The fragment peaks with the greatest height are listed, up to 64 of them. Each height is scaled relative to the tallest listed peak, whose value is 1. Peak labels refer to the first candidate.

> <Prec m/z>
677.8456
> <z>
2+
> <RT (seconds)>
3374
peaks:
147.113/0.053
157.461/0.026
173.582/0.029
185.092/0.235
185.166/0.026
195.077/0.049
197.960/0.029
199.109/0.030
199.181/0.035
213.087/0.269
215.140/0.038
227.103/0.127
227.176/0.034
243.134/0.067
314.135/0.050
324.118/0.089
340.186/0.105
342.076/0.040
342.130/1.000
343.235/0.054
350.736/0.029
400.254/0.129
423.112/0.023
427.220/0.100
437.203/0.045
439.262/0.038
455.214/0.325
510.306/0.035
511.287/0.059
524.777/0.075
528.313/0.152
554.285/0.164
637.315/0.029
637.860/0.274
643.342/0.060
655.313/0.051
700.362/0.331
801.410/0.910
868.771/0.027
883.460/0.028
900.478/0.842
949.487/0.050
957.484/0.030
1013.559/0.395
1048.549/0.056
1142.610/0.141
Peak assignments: [(342.130, "b3"), (801.410, "y8"), (900.478, "y9"), (1013.559, "y10"), (700.362, "y7"), (455.214, "b4"), (213.087, "b2"), (185.092, "a2"), (554.285, "b5"), (528.313, "y5"), (1142.610, "y11"), (400.254, "y4"), (227.103, "PE internal"), (340.186, "PEL internal"), (427.220, "a4"), (324.118, "b3-18"), (243.134, "EL internal"), (643.342, "y6"), (511.287, "y5-17"), (343.235, "y3"), (147.113, "y1"), (314.135, "a3"), (195.077, "b2-18"), (437.203, "b4-18"), (215.140, "EL-28 internal"), (199.109, "PE-28 internal"), (637.315, "b6-18"), (883.460, "y9-17")]
Candidate: DPELVTGDQGPVK
ID confidence: high
Molecular formula: C58H95N15O22 | Theoretical neutral mass: 1353.6776 Da | Mass error: -0.7 ppm | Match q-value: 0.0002 | Protein match: Uncharacterized protein (RvY_08221-1, A0A1D1VD98) | Protein positions: 23-35 | Measured neutral mass: 1353.677 Da

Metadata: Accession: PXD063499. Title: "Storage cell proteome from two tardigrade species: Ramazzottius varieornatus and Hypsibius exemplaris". Species in the dataset: Ramazzottius varieornatus and Hypsibius exemplaris. Conditions of this sample: material: storage cells; treatment: starved 48 h. Cleavage enzyme: trypsin. The instrument was Orbitrap Exploris 480, and the fragmentation method was HCD.